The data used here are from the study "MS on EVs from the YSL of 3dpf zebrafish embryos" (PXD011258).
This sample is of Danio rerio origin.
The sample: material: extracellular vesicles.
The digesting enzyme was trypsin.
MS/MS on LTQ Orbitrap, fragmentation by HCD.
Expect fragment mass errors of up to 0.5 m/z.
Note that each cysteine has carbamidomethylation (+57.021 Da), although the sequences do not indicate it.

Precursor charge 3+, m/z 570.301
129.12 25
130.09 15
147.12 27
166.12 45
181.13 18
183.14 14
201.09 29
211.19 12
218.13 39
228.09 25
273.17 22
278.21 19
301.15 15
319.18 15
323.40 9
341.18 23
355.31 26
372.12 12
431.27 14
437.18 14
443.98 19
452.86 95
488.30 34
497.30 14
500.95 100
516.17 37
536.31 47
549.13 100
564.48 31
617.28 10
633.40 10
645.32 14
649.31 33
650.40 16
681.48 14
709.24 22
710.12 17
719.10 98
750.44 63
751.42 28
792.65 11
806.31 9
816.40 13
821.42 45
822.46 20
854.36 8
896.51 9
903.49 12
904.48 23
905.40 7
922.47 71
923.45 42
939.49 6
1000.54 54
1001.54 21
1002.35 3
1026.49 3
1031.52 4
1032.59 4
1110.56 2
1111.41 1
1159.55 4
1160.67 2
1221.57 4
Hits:
#1 [+26.0157]-VM[+15.9949]GNAGHPSSLKPIMK - 0.85
#2 something unlisted - 0.15
Explained intensity: 35%
Backbone bonds with an ion: 9 of 15
Order taken from the database: G3-N4, A5-H7, S10-K12, P13-I14
Peaks accounted for: 147.12 -> y1+ | 278.21 -> y2+ | 488.30 -> y4+ | 816.40 -> y7+ | 903.49 -> y8+ | 1000.54 -> y9+ | 500.95 -> y9++ | 633.40 -> y12++ | 719.10 -> y14++ | 792.65 -> y15++ | 273.17 -> b2+ | 709.24 -> b7+ | 355.31 -> b7++ | 806.31 -> b8+ | 1221.57 -> b12+ | 129.12 -> y1-H2O+ | 497.30 -> b5-H2O+ | 564.48 -> p-H2O+++ | 1001.54 -> y9+ M+1